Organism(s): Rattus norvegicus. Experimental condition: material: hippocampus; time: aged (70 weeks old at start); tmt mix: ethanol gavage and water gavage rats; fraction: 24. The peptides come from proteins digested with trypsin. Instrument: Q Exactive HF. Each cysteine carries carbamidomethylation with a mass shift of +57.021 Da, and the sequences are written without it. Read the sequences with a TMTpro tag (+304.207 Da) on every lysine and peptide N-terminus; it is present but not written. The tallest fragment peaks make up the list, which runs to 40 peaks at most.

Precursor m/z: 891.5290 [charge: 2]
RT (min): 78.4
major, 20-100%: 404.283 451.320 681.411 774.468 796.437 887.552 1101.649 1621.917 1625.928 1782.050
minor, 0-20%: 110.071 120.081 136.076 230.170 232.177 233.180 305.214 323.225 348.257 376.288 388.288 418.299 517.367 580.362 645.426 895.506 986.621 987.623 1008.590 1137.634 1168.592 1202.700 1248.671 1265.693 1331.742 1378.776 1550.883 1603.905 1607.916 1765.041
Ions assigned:
y1 451.320
y2 580.362
y3 681.411
y4 796.437
y5 895.506
y6 1008.590
y7 1137.634
y8 1265.693
y9 1378.776
b1 404.283
b2 517.367
b3 645.426
b4 774.468
b5 887.552
b6 986.621
b7 1101.649
b8 1202.700
b9 1331.742
y8-NH3 1248.671
a1 376.288
parent 1782.050
whole tag 305.214
b6 isotope 987.623
Putative peptide: VIQELVDTEK (0.99)
Mods: only the fixed ones; Elemental formula: C67[13C]14H138N14[15N]4O25; Explained intensity: 70%; Bonds covered: 9 of 9; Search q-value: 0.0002; Protein match: TIAM Rac1 associated GEF 2 (Tiam2, D3ZMS5); Position in protein: 1122-1131; Protein's organism: Rattus norvegicus; Precursor neutral mass: 1781.043 Da; Stretches of unproven order: none